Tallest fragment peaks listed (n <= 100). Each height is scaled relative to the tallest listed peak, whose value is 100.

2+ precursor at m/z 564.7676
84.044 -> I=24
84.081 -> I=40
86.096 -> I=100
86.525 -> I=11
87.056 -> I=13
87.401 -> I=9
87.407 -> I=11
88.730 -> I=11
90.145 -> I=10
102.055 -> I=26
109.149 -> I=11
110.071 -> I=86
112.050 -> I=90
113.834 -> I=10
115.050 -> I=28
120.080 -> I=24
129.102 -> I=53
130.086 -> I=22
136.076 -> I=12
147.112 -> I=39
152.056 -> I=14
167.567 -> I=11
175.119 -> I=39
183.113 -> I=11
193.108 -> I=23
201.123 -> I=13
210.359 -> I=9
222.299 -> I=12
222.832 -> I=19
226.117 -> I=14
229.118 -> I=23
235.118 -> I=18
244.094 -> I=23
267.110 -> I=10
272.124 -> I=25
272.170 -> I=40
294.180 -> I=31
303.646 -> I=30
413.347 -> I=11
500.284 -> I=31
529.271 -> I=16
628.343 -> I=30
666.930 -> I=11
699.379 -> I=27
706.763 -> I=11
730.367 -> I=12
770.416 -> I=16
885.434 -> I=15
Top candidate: GGEDAAVQEPR (prob. 99%)
Chemical formula: C45H73N15O19; Precursor error: -0.1 ppm; Matched intensity: 25%; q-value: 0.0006; Protein's organism: Homo sapiens; Order taken from the database: Q8-E9
Fragment ions:
175.119: y1
272.170: y2
529.271: y4
628.343: y5
699.379: y6
770.416: y7
885.434: y8
115.050: b2
244.094: b3
87.056: a2
84.044: immonium E-18
102.055: immonium E

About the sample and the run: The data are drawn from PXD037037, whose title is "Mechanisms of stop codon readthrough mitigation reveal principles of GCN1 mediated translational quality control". The study covers Caenorhabditis elegans and Homo sapiens. The protease here was trypsin. MS/MS on Q Exactive HF, fragmentation by HCD.